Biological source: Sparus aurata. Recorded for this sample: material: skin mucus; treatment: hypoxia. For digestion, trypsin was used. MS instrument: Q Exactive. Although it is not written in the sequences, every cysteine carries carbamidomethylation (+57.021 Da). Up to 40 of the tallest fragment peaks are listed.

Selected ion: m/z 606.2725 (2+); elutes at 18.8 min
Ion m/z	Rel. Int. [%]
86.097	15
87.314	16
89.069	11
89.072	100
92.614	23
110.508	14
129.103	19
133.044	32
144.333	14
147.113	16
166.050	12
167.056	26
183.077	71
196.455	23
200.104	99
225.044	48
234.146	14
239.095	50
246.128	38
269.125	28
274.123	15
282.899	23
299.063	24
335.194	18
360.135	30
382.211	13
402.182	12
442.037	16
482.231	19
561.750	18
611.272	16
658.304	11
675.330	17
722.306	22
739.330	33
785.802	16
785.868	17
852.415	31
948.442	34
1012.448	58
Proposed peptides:
#1 AQCIQEM[Oxidation]TSK | 99%
Modifications: oxidation on M7
Calculated mass: 1210.5322 Da
Precursor error: -1.5 ppm
Intensity explained: 56%
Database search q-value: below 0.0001
Species: Sparus aurata
Fragment matches: y1 (147.113); y2 (234.146); y3 (335.194); y4 (482.231); y5 (611.272); y6 (739.330); y7 (852.415); y8 (1012.448); b2 (200.104); b3 (360.135); y1-H2O (129.103); y6-CH4SO (675.330); y6-NH3 (722.306); y8-CH4SO (948.442); y9-H2O^2 (561.750); b2-NH3 (183.077); internal CI-CO (246.128); internal CI (274.123); internal QCI (402.182); immonium L/I (86.097); immonium C(cam) (133.044)